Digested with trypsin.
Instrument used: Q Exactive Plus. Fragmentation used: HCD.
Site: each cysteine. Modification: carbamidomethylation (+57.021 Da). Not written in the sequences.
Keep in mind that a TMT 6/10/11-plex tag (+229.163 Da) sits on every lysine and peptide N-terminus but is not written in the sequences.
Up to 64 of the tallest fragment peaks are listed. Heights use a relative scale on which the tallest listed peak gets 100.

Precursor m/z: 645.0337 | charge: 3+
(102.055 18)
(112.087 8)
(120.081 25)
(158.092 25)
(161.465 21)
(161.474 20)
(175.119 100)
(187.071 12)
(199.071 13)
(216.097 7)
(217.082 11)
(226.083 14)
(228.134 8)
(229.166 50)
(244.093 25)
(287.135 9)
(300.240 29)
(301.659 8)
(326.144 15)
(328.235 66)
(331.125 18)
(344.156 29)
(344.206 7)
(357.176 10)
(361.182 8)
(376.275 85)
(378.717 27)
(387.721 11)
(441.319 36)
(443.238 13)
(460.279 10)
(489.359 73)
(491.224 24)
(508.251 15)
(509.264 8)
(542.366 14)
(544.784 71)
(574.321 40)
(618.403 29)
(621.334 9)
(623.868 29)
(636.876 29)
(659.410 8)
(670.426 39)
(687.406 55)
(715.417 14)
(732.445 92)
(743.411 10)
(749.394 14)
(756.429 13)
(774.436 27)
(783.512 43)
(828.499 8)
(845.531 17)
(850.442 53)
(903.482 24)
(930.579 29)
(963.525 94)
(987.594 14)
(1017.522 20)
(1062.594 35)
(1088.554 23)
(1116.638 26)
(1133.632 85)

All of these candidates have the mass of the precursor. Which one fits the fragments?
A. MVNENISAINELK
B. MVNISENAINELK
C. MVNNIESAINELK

Answer: B
Matches among the b and y ions: 9 for A, 12 for B and 9 for C.

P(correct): 0.99
Interpreted peaks:
mz,ion
376.275,y1
489.359,y2
618.403,y3
732.445,y4
845.531,y5
460.279,b2
574.321,b3
687.406,b4
774.436,b5
903.482,b6
1017.522,b7
1088.554,b8
715.417,y4-NH3
828.499,y5-NH3
756.429,b5-H2O
659.410,a4
331.125,internal-SEN
357.176,internal-INE
102.055,immonium E